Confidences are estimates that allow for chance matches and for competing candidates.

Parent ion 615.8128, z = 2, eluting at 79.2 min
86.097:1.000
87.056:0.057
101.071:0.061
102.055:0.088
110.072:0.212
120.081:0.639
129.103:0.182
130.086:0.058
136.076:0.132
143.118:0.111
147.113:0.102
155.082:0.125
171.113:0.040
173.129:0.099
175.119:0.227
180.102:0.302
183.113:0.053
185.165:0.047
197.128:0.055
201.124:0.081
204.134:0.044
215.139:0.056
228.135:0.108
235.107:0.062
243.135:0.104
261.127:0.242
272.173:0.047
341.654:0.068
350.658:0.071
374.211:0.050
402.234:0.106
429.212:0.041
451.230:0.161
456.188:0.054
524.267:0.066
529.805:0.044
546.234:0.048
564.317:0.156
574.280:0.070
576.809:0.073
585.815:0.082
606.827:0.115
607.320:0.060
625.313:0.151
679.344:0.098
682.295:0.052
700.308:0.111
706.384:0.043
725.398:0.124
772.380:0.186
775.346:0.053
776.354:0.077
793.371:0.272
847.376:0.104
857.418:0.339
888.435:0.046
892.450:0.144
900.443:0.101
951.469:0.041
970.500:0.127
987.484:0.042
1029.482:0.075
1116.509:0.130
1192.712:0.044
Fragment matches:
- 86.097: imm(L/I)
- 129.103: y1-H2O
- 130.086: y1-NH3
- 147.113: y1
- 197.128: b2-CH4SO
- 204.134: y2
- 261.127: b2
- 374.211: b3
- 402.234: y4
- 429.212: y7++
- 456.188: internal-PWD(cam)
- 574.280: y5
- 857.418: y7
- 970.500: y8
Putative IDs: {"IM(ox)LPWD(cam)PTGK": 0.75}
Observed mass: 1229.611 Da

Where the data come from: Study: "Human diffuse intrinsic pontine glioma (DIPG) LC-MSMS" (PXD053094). The material is from Homo sapiens. Sample details: material: anti-Flag immunoprecipitate from whole-cell lysate; extract: Flag affinity pull-down, SDS-PAGE gel bands. The digestion used trypsin. Fragmentation by HCD; spectra measured on Q Exactive HF.